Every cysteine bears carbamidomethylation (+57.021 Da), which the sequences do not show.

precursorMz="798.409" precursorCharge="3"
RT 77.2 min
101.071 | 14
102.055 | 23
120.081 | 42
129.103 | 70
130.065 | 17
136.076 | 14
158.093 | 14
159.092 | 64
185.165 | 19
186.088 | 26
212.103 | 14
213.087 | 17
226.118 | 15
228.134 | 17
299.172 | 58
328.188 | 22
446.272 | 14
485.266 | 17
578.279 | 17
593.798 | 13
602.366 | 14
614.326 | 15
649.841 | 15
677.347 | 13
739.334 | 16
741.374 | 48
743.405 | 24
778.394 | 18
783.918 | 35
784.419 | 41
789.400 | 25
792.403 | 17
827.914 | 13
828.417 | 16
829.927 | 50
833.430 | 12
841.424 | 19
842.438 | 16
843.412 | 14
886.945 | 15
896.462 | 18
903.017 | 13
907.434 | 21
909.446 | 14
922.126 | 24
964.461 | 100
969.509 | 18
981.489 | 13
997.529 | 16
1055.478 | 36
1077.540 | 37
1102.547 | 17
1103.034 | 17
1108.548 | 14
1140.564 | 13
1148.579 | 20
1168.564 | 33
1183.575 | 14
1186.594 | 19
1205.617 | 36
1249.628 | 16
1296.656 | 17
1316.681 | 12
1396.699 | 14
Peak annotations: y6 = 578.28, y7 +V = 677.35, y8 +T = 778.39, y9 +E = 907.43, y10 +G = 964.46, y11 +I = 1077.54, y12 +A = 1148.58, y13 +T = 1249.63, y14 +F = 1396.70, b2 +PQ = 226.12, b10 = 997.53, b13 +FTA = 1316.68, y1-H2O = 129.10, b12-H2O^2 = 614.33, b13-H2O^2 = 649.84, precursor-H2O^3 = 792.40, immonium Q = 101.07, immonium E = 102.06, immonium F = 120.08
Peptide call: PQKEGTGSIVFTAIGETVSSAGEK
Estimated confidence: good
Competing matches: none in contention
Mods: none | Chemical formula: C103H169N27O38 | Intensity explained: 33% | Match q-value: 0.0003 | Neutral mass: 2392.205 Da | Peptide ends: one end was not made by the enzyme | Residues whose order the peaks leave open: P1-Q2, K3-V10, S19-K24

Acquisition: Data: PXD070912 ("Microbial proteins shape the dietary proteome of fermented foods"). Sample conditions: material: tempeh; extract: SDS lysate, S-Trap tryptic peptides. Enzyme: trypsin. Instrument used: Orbitrap Exploris 480. Fragmentation used: HCD.